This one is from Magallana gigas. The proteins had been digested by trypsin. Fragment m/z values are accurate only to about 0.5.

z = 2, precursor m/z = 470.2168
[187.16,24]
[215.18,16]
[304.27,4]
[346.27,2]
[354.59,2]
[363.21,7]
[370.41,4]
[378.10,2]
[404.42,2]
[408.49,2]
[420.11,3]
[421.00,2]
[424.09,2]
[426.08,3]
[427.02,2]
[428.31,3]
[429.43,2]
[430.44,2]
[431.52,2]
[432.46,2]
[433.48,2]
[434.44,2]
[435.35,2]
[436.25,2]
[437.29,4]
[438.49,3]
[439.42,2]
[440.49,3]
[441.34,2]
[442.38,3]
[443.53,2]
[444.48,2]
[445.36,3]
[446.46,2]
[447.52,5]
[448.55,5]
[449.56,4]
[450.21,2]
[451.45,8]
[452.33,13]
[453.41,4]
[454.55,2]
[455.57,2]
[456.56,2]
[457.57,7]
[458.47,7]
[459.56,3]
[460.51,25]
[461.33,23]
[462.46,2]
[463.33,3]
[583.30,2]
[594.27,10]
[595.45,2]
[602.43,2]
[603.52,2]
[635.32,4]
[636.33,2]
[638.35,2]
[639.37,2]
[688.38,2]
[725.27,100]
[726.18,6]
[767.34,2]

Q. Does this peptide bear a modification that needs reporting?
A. Yes, this peptide carries carbamidomethylation on C6.

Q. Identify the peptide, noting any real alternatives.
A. {"TIMESC(cam)AK": "confident"}

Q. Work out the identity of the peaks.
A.
187.16  a2
215.18  b2
346.27  b3
594.27  y5
595.45  y5 isotope
725.27  y6
726.18  y6 isotope

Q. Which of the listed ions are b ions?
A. b2 and b3.

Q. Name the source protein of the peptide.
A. PEST proteolytic signal-containing nuclear protein (CGI_10014314, K1QHH8), residues 741 to 748 (shared; other genes: 1).